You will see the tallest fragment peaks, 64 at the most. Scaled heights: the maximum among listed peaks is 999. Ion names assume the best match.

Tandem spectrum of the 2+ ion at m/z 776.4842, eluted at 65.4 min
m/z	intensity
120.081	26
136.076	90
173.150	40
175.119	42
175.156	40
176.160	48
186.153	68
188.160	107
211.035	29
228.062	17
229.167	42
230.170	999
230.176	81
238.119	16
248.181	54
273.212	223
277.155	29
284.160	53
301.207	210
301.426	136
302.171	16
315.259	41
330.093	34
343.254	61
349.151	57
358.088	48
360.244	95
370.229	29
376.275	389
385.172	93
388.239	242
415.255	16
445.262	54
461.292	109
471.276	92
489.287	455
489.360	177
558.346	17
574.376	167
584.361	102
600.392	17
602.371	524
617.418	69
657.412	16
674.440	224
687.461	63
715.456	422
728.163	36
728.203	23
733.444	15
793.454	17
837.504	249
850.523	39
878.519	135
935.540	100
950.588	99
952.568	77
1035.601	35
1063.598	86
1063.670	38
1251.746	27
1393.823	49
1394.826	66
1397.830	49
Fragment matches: 136.076 [Y immonium]; 230.170 [whole tag]; 273.212 [a1]; 277.155 [internal LY]; 284.160 [internal STL-18]; 301.207 [b1]; 302.171 [internal STL]; 349.151 [internal YGQ]; 360.244 [a2]; 370.229 [b2-18]; 376.275 [y1]; 388.239 [b2]; 415.255 [internal STLL]; 461.292 [a3]; 471.276 [b3-18]; 489.287 [b3]; 489.360 [y2]; 574.376 [a4]; 584.361 [b4-18]; 600.392 [y3-17]; 602.371 [b4]; 617.418 [y3]; 657.412 [y4-17]; 674.440 [y4]; 687.461 [a5]; 715.456 [b5]; 837.504 [y5]; 850.523 [a6]; 878.519 [b6]; 935.540 [b7]; 950.588 [y6]; 1035.601 [a8]; 1063.598 [b8]; 1063.670 [y7]; 1251.746 [y9]
Shortlist: {"(tmt)-ASTLLYGQLK(tmt)": 0.99}
Elemental formula: C66[13C]8H124N14[15N]2O19 | Source protein: DnaJ homolog subfamily C member 10 (Dnajc10, Q9DC23) | Protein's organism: Mus musculus

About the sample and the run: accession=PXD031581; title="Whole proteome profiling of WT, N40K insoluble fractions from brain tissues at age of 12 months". The biological source of the sample is Mus musculus. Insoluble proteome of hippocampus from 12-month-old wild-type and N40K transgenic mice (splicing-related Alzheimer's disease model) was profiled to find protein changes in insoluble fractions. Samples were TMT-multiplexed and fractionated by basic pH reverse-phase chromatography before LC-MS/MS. Experimental condition: run type: fraction series; material: hippocampus; time: 12 months of age; extract: RIPA-insoluble fraction (8 M urea, 2% SDS); tmt mix: wild type and N40K transgenic; fraction: 32. Protein digestion was performed with trypsin. MS/MS on Q Exactive HF, fragmentation by HCD.